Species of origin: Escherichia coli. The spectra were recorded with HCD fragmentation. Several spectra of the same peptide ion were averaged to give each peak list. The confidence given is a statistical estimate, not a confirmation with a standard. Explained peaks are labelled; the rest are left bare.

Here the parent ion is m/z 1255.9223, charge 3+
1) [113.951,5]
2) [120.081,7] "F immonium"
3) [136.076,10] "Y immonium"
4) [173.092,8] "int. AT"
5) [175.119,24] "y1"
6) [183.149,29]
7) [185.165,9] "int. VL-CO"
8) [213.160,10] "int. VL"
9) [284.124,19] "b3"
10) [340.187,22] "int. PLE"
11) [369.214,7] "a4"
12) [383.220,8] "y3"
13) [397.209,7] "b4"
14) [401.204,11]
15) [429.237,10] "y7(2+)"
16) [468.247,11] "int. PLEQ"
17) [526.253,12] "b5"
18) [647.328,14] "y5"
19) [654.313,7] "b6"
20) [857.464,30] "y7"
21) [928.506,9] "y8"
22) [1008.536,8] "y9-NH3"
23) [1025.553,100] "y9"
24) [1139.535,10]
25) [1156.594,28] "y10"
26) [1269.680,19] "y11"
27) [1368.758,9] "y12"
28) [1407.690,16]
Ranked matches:
1. ADPLEQGAGDQGLM(+15.99)FGYATNETDVLMPAPITYAHR 0.90
Formula: C164H249N43O55S2 | Calculated monoisotopic mass: 3764.7451 Da | Share of listed intensity explained: 85% | Protein: S-adenosylmethionine synthase (metK, P0A817)